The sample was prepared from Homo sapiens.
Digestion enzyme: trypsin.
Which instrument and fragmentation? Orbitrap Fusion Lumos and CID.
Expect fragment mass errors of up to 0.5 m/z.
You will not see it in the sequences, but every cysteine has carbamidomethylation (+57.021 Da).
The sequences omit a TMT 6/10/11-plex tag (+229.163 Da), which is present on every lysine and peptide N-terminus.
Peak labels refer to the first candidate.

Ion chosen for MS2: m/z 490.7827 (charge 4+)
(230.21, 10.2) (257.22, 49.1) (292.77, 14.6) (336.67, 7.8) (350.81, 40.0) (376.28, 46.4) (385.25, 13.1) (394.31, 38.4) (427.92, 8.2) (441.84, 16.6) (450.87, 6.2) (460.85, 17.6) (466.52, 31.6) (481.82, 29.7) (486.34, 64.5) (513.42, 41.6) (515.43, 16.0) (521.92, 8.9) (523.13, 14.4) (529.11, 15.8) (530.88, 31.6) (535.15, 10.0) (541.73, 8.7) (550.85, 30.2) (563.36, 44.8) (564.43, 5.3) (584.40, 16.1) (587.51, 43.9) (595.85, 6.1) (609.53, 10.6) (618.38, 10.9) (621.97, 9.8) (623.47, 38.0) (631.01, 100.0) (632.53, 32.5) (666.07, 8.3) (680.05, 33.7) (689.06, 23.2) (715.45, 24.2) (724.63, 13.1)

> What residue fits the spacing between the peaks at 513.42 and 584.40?
The observed gap, 70.98, agrees with the residue mass of alanine (A), 71.04.

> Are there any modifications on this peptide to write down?
No modifications to list.

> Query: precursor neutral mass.
Taking the proton mass 1.00728 off the m/z and then multiplying by 4 gives 1959.102 Da.

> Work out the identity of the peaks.
- y1, 376.28
- y2, 513.42
- y2²⁺, 257.22
- y3, 584.40
- y3²⁺, 292.77
- y6²⁺, 466.52
- y7²⁺, 530.88
- y8²⁺, 587.51
- y9²⁺, 631.01
- b3, 563.36
- b4²⁺, 350.81
- b5²⁺, 394.31
- b6²⁺, 450.87
- b7²⁺, 515.43
- b8²⁺, 550.85
- b9²⁺, 632.53
- b10²⁺, 689.06
- b11²⁺, 724.63
- b12³⁺, 529.11
- b6-H2O²⁺, 441.84
- b11-H2O²⁺, 715.45
- precursor-H2O⁴⁺, 486.34
- b3 iso1, 564.43

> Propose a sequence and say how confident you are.
VSFHSLEAYLAHK
Probability correct: 0.99

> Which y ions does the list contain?
y1, y2, y3, y6, y7, y8 and y9.

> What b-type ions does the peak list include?
b3, b4, b5, b6, b7, b8, b9, b10, b11 and b12.